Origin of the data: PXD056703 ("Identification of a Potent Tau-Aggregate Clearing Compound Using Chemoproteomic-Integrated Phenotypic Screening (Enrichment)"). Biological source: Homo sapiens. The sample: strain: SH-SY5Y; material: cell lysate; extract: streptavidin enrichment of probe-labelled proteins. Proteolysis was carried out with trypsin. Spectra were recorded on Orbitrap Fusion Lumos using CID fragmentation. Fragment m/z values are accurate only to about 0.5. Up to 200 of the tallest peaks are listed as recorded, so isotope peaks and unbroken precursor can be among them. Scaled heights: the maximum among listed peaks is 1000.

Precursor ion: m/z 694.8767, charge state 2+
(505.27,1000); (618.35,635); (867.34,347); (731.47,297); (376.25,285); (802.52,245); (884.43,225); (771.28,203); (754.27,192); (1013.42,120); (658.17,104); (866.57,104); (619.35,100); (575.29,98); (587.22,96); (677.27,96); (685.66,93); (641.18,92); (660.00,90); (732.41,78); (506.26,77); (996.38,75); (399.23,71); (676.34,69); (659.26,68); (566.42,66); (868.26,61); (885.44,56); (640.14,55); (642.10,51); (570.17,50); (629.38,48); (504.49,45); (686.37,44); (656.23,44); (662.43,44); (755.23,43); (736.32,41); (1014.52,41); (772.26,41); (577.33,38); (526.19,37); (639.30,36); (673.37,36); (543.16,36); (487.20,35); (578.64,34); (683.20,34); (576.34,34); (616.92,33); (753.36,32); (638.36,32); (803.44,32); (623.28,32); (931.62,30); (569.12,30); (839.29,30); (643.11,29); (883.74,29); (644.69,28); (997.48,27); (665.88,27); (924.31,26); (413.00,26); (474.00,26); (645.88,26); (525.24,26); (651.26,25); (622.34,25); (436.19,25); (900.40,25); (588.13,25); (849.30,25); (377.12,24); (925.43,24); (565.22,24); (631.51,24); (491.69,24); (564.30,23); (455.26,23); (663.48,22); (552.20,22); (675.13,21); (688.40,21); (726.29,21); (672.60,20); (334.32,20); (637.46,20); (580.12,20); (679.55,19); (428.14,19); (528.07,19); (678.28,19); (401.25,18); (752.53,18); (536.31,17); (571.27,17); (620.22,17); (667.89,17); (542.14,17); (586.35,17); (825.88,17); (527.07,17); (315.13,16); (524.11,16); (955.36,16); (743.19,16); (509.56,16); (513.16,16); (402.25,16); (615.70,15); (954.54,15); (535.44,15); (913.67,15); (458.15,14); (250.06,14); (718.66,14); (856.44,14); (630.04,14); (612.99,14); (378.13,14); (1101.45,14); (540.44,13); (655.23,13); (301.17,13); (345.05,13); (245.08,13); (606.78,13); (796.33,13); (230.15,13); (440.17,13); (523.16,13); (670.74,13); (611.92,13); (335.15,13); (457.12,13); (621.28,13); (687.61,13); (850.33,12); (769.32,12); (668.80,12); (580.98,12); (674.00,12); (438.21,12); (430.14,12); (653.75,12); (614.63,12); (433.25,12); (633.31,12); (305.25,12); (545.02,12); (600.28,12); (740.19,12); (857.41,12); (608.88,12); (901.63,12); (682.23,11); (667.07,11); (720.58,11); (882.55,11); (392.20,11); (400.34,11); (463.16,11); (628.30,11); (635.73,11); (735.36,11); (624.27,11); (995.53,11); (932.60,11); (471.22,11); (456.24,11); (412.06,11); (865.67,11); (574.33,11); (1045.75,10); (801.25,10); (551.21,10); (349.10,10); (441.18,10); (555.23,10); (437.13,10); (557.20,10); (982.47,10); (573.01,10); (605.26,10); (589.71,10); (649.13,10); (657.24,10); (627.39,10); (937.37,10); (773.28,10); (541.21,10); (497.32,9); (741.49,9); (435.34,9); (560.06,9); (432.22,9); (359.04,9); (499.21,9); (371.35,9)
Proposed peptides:
* LDDNEALIEK(tmt)	0.99
Theoretical neutral mass: 1387.7398 Da
Protein's organism: Homo sapiens
Precursor neutral mass: 1387.739 Da
Assigned peaks:
  376.25 y1
  505.27 y2
  618.35 y3
  731.47 y4
  802.52 y5
  931.62 y6
  587.22 b5
  658.17 b6
  771.28 b7
  884.43 b8
  1013.42 b9
  569.12 b5-H2O
  570.17 b5-NH3
  640.14 b6-H2O
  641.18 b6-NH3
  753.36 b7-H2O
  754.27 b7-NH3
  867.34 b8-NH3
  996.38 b9-NH3
  685.66 precursor-H2O++
  377.12 y1 isotope
  506.26 y2 isotope
  571.27 b5-NH3 isotope
  588.13 b5 isotope
  619.35 y3 isotope
  642.10 b6-NH3 isotope
  732.41 y4 isotope
  755.23 b7-NH3 isotope
  772.26 b7 isotope
  803.44 y5 isotope
  868.26 b8-NH3 isotope
  885.44 b8 isotope
  932.60 y6 isotope
  997.48 b9-NH3 isotope
  1014.52 b9 isotope